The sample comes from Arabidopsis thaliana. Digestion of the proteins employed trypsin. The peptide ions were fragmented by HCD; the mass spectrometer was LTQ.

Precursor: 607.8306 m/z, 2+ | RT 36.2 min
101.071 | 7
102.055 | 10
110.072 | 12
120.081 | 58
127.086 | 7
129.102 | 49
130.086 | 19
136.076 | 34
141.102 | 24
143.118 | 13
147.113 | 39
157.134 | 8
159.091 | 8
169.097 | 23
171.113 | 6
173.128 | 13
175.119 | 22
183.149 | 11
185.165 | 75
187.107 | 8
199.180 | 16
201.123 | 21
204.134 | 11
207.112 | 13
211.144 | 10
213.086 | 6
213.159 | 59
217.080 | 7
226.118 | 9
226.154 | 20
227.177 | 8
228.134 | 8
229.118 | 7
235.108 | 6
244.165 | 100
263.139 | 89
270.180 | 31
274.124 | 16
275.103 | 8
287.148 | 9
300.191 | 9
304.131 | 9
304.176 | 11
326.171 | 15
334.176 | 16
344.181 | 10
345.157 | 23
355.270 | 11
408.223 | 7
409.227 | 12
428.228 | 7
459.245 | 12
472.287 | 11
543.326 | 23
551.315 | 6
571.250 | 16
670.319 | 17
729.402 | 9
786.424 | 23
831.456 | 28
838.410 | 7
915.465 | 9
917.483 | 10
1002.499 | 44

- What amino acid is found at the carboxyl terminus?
  Arginine, R.

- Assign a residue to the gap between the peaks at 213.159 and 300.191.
  For a gap of 87.032, the match is serine (S), with residue mass 87.032.

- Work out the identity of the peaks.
  102.06 E immonium, 159.09 W immonium, 175.12 y1, 185.17 a2, 213.16 b2, 300.19 b3, 345.16 int. WAS, 472.29 y4, 543.33 y5, 729.40 y6, 786.42 y7, 915.47 y8, 1002.50 y9

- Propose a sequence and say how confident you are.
  VLSEGWASPLR
How sure: very strong, 99%

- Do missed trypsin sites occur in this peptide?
  It has none.

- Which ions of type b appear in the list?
  b2 and b3.

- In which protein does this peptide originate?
  ATP-sulfurylase 3, chloroplastic (APS3, O23324), residues 95 to 105; the same sequence is also encoded elsewhere (other genes: 1).

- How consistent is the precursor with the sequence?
  The calculated value is m/z 607.8300, and the resulting error is +0.9 ppm.